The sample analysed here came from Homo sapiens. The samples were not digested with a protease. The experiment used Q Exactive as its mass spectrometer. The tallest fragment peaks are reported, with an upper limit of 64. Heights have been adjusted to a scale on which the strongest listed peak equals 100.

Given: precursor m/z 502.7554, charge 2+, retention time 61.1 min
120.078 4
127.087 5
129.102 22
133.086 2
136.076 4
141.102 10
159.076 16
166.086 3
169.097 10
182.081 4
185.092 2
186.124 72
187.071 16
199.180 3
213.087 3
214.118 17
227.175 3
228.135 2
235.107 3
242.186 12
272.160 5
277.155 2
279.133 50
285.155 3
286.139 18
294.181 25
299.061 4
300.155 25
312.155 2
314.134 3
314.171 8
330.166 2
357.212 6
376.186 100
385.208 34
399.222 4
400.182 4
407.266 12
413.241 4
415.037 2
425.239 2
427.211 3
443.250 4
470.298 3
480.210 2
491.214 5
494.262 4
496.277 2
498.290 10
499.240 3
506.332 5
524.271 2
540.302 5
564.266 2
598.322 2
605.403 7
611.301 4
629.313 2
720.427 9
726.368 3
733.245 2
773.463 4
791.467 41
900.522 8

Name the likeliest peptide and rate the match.
  DAIITDPPY (confident, 99%)

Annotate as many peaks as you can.
182.081,y1
279.133,y2
376.186,y3
491.214,y4
187.071,b2
300.155,b3
413.241,b4
629.313,b6
726.368,b7
496.277,b5-H2O
611.301,b6-H2O
159.076,a2
272.160,a3
312.155,int ITD-H2O
314.134,int TDP
330.166,int ITD
443.250,int IITD
136.076,immonium Y
Probably mixed in: NVADVVIKF [z=2] - y1 166.086, b2 214.118, b3 285.155, y2 294.181, b4 400.182, y3 407.266, y4 506.332, b6 598.322, y5 605.403, y6 720.427, y7 791.467